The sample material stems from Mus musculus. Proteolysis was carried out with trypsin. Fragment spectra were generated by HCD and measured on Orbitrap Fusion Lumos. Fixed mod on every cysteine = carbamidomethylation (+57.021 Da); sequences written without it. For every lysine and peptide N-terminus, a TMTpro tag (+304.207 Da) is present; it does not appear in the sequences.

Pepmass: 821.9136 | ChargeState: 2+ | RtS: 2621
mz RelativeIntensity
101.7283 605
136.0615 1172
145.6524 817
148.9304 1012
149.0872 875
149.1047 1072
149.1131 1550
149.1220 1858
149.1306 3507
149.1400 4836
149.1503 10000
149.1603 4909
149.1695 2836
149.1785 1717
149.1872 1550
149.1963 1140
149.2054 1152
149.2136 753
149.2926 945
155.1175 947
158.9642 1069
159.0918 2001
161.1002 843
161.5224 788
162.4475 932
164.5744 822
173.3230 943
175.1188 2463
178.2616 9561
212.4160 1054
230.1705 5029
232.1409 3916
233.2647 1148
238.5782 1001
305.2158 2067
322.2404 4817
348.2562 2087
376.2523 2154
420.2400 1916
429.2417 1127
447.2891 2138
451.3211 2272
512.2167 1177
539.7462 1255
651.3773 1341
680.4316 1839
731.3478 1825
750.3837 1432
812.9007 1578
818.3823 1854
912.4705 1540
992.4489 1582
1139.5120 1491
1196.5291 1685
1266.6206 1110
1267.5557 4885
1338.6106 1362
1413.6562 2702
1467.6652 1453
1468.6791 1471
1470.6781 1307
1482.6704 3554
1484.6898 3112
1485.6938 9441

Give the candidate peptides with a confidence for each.
1) AAGFSSSPSWEGR (prob. 0.99)

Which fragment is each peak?
imm(W): 159.0918
y1: 175.1188
y2: 232.1409
tag ion: 305.2158
a1: 348.2562
b1: 376.2523
b2: 447.2891
b4: 651.3773
y6: 731.3478
prec-18^2: 812.9007
y7: 818.3823
b7: 912.4705
y9: 992.4489
y10: 1139.5120
y11: 1196.5291
y12: 1267.5557

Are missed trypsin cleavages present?
It has none.

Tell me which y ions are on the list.
y1, y2, y6, y7, y9, y10, y11 and y12.